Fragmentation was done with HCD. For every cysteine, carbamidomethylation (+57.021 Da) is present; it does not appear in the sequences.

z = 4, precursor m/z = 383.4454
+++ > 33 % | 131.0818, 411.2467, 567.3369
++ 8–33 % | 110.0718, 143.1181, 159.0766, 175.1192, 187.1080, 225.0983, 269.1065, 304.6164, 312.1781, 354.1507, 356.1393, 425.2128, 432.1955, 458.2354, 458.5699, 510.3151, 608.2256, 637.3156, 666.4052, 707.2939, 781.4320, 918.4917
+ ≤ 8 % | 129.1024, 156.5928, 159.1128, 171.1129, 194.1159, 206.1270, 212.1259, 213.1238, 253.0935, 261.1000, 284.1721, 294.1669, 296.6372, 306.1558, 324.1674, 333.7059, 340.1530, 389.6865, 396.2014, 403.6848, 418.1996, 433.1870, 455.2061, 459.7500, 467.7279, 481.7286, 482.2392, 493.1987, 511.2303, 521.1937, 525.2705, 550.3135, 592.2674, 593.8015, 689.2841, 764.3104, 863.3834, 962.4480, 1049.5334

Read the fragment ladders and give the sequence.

Since the precursor at m/z 383.4454 has charge 4+, its neutral mass is 1529.752 Da.

y ladder (C-terminus first), start = water + proton (19.018):
y1 175.1192: +156.1014 = R
y2 312.1781: +137.0589 = H
y3 411.2467: +99.0686 = V
y4 510.3151: +99.0684 = V
y5 567.3369: +57.0218 = G
y6 666.4052: +99.0683 = V
y7 781.4320: +115.0268 = D
y8 918.4917: +137.0597 = H
y9 1049.5334: +131.0417 = M
Remaining mass between the last y ion and MH+: 481.23 = a gap (residues unknown)

b series, read from the N-terminus, beginning at a proton (1.007):
b2 159.0766: +158.0693 = tentatively A + S, or G + T, order unknown
b(n) 482.2392: +323.1626 = a gap (residues unknown)

That gives <158.0693><323.1626>MHDVGVVHR; these steps do not settle the rest.

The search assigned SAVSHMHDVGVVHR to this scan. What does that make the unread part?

Gap 158.0693 -> SA (158.069)
Gap 323.1626 -> VSH (323.159)
Peptide mass: 1529.752 Da (calculated).

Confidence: near certain
Fragment matches: imm H 110.0718, a2 131.0818, int AV-CO 143.1181, y2²⁺ 156.5928, b2 159.0766, int VS-CO 159.1128, int AV 171.1129, y1 175.1192, int VS 187.1080, y3²⁺ 206.1270, int SH 225.0983, int HD 253.0935, int HM 269.1065, y5²⁺ 284.1721, y2-H2O 294.1669, int VSH-H2O 306.1558, y2 312.1781, int VSH 324.1674, y6²⁺ 333.7059, int SHM 356.1393, y10³⁺ 396.2014, y3 411.2467, y11³⁺ 425.2128, b8²⁺ 433.1870, int VSHM 455.2061, y12³⁺ 458.2354, y12³⁺ M+1 458.5699, y8²⁺ 459.7500, b5 482.2392, int SHMH 493.1987, y4 510.3151, b10²⁺ 511.2303, int HMHD 521.1937, y9²⁺ 525.2705, y5-NH3 550.3135, y5 567.3369, y10²⁺ 593.8015, y11²⁺ 637.3156, y6 666.4052, y7 781.4320, y8 918.4917, y9 1049.5334